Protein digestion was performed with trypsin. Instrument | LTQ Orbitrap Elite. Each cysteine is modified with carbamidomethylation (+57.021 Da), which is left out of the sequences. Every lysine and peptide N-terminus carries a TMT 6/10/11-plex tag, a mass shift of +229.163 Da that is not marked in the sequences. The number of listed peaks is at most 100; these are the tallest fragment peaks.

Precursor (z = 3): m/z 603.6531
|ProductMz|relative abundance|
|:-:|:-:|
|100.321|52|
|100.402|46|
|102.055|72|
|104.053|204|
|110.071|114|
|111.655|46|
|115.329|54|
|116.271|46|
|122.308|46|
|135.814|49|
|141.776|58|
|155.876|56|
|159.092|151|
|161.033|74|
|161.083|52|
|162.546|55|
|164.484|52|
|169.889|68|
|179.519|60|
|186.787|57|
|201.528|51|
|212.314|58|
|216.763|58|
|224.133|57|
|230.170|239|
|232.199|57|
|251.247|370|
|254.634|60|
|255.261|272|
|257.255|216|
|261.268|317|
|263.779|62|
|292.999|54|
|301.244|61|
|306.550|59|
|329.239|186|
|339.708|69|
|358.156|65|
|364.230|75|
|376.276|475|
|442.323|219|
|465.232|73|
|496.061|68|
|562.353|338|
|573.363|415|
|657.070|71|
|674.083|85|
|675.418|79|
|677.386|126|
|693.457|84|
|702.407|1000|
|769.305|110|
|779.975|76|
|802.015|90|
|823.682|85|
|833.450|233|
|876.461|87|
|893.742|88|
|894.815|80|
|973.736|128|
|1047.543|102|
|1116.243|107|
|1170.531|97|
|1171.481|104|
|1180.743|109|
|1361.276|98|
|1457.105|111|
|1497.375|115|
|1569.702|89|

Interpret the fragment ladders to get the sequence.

The precursor at m/z 603.6531 with charge 3+ has a neutral mass of 1807.937 Da.

y series read C-terminus first; origin at water plus a proton (19.018):
y1 376.276: +357.258 = K(+229.16)
y2 562.353: +186.077 = W
y3 677.386: +115.033 = D
Whole peptide (MH+) minus the last y ion: 1131.56 = an unread stretch

Starting from a proton (1.007), the b series reads from the N-terminus:
b1 329.239: +328.232 = V with the terminal +229.16
b2 442.323: +113.084 = L/I
b3 573.363: +131.040 = M
b4 702.407: +129.044 = E
b5 833.450: +131.043 = M

Across the two ladders, b 833.450 to the complement of y 677.386: 299.12 = an unread stretch

Sequence with mass gaps: VLMEM{299.12}DWK. Each L may be isoleucine.

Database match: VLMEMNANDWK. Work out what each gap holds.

NAN accounts for the 299.12 gap (calc. 299.123).
Calculated mass 1807.937 Da; observed 1807.937 Da.

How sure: very high
Peak annotations:
- imm. E, 102.055
- imm. M, 104.053
- imm. W, 159.092
- cleaved tag, 230.170
- a1+, 301.244
- b1+, 329.239
- y1+, 376.276
- b2+, 442.323
- y2+, 562.353
- b3+, 573.363
- y3+, 677.386
- b4+, 702.407
- b5+, 833.450